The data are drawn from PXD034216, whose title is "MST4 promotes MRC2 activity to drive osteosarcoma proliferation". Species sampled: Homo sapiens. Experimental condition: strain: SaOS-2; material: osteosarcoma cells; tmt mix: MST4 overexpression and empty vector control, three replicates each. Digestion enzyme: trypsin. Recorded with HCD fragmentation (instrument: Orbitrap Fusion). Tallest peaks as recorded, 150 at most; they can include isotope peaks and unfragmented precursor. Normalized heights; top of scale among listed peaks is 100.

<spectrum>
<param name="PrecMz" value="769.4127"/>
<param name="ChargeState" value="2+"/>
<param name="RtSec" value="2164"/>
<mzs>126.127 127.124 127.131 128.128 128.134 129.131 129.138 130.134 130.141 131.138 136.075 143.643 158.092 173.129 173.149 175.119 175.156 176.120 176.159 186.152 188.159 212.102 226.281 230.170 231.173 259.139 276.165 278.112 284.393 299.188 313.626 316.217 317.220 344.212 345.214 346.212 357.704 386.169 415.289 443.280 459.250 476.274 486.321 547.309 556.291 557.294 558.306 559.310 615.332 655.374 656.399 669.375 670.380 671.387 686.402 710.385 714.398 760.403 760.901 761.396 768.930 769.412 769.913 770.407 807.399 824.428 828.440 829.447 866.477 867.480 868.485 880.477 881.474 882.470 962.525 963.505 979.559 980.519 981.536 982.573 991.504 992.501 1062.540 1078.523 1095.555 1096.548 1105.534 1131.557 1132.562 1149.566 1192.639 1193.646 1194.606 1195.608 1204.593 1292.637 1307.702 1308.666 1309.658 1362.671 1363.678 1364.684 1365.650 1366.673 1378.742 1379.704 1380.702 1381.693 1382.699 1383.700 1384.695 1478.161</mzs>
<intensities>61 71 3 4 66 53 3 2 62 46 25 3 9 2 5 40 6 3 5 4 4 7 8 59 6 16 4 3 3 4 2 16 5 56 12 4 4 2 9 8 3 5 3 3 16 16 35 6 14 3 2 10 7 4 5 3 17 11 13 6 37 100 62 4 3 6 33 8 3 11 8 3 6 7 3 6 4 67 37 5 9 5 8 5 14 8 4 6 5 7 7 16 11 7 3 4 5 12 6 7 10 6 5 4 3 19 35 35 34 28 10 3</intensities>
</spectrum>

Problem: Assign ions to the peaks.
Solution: 126.127 reporter, 127.124 reporter, 127.131 reporter, 128.128 reporter, 128.134 reporter, 129.131 reporter, 129.138 reporter, 130.134 reporter, 130.141 reporter, 131.138 reporter, 136.075 Imm-Y, 158.092 y1-NH3, 175.119 y1, 176.120 y1 isotope, 230.170 tag ion, 231.173 tag ion isotope, 259.139 y2-NH3, 276.165 y2, 278.112 internal-NY, 316.217 a1, 317.220 a1 isotope, 344.212 b1, 345.214 b1 isotope, 386.169 internal-DGVN, 415.289 a2, 443.280 b2, 459.250 y4-NH3, 476.274 y4, 558.306 b3, 559.310 b3 isotope, 615.332 b4, 686.402 a5, 710.385 y6, 714.398 b5, 760.403 precursor-H2O 2+, 760.901 precursor-NH3 2+, 761.396 precursor-NH3 2+ isotope, 769.412 precursor 2+, 769.913 precursor 2+ isotope, 807.399 y7-NH3, 824.428 y7, 828.440 b6, 829.447 b6 isotope, 963.505 a7, 980.519 y9, 991.504 b7, 992.501 b7 isotope, 1062.540 b8, 1078.523 y10-NH3, 1095.555 y10, 1131.557 b9-H2O, 1132.562 b9-H2O isotope, 1149.566 b9, 1194.606 y11, 1195.608 y11 isotope

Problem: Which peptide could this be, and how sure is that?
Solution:
  [TMT6plex]-NVDGVNYASITR, very high

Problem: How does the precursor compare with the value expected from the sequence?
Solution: Referenced to the computed m/z of 769.4122, the error is +0.6 ppm.

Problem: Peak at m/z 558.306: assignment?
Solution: The peak at m/z 558.306 is assigned to b3, which represents the first 3 residues (NVD), charge 1+.